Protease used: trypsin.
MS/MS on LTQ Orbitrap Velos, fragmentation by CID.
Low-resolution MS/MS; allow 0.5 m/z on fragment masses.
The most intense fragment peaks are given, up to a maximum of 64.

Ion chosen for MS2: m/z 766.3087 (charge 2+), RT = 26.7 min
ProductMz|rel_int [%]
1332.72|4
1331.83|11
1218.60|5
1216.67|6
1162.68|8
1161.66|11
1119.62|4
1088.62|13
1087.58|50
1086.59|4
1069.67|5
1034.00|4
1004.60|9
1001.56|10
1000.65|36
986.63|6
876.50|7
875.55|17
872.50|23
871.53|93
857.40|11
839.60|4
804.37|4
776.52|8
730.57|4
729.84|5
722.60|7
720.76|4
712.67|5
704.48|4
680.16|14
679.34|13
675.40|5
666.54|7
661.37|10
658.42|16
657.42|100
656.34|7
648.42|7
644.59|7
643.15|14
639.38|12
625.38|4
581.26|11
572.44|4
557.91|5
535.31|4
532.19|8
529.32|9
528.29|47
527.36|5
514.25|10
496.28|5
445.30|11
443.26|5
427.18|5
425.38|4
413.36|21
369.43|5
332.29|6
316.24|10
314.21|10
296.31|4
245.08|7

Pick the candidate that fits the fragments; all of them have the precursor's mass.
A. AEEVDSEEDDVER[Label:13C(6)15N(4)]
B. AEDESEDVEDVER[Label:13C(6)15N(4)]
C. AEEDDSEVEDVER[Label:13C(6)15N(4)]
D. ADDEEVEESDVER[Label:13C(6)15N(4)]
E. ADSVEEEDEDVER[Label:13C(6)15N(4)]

B, namely AEDESEDVEDVER[Label:13C(6)15N(4)]. Matching b and y ions: 10 for A, 20 for B, 15 for C, 7 for D and 9 for E.

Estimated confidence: strong, 90%
Annotated peaks:
296.31,y2-H2O
314.21,y2
316.24,b3
413.36,y3
427.18,b4-H2O
445.30,b4
514.25,b5-H2O
528.29,y4
529.32,y4 M+1
532.19,b5
639.38,y5-H2O
657.42,y5
658.42,y5 M+1
661.37,b6
666.54,y11 2+
776.52,b7
857.40,b8-H2O
871.53,y7
872.50,y7 M+1
875.55,b8
876.50,b8 M+1
1000.65,y8
1001.56,y8 M+1
1004.60,b9
1069.67,y9-H2O
1087.58,y9
1088.62,y9 M+1
1119.62,b10
1216.67,y10
1218.60,b11
1331.83,y11
1332.72,y11 M+1